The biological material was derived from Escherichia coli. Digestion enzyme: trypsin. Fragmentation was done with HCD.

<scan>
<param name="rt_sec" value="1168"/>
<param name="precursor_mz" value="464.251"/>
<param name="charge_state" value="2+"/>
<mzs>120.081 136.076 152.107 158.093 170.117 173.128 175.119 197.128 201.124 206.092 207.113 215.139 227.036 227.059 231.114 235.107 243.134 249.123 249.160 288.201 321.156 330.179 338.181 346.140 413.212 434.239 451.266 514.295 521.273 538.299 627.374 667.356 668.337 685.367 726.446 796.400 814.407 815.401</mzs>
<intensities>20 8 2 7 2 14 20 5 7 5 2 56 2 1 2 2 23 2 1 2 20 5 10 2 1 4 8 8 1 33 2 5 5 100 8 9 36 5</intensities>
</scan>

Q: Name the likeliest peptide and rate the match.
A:
* LEFSIYR, probability 99%

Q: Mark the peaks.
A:
y_5+ 685.367
a_2+ 215.139
y_6+ 814.407
y_4+ 538.299
b_2+ 243.134
y_1+ 175.119
y_2-NH3+ 321.156
imm F 120.081
int(SI-CO) 173.128
y_2+ 338.181
y_6-H2O+ 796.400
y_3+ 451.266
imm Y 136.076
int(SI) 201.124
y_1-NH3+ 158.093
y_5-H2O+ 667.356
y_5-NH3+ 668.337
y_3-NH3+ 434.239
int(FS) 235.107
int(FS-CO) 207.113
y_4-NH3+ 521.273

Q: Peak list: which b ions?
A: b2.

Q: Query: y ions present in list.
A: y1, y2, y3, y4, y5 and y6.

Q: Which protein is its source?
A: Succinate dehydrogenase iron-sulfur subunit (sdhB, P07014), residues 3 to 9.